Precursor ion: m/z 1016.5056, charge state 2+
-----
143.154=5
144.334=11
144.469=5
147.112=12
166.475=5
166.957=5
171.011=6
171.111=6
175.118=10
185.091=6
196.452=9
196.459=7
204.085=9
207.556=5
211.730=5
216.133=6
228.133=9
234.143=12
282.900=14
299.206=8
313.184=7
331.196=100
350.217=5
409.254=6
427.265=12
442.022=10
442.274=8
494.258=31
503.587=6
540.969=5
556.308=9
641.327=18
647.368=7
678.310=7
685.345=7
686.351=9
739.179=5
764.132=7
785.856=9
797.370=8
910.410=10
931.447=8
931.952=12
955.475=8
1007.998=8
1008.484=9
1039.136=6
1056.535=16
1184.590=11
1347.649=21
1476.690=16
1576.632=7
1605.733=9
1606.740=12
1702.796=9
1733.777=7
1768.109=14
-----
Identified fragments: y1 = 147.11, b2 = 171.11, internal PS = 185.09, y2-H2O = 216.13, internal QV = 228.13, y2 = 234.14, b3 = 299.21, y3-H2O = 313.18, y3 = 331.20, b4-H2O = 409.25, b4 = 427.27, y4 = 494.26, b5 = 556.31, y5 = 641.33, b6 = 685.35, y15²⁺ = 931.45, y15²⁺ M+1 = 931.95, y8 = 955.48, y9 = 1056.54, y10 = 1184.59, y11 = 1347.65, y12 = 1476.69, y13 = 1605.73, y13 M+1 = 1606.74, y14 = 1733.78
Match: GIKQEEYQTSQVFYPSK 0.99
Modified residues: none | Monoisotopic mass: 2030.9949 Da | Error: +0.8 ppm | Matched intensity: 60% | Bond coverage: 13 of 16 | Protein: Prolyl endopeptidase (LOC115579481, A0A671VTG7) | Taxon: Sparus aurata | Measured neutral mass: 2030.997 Da

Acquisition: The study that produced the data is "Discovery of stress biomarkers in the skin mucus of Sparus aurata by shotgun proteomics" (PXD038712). Species of origin: Sparus aurata. Sample conditions: material: skin mucus; treatment: hypoxia. The digest was prepared with trypsin. These spectra were measured on Q Exactive.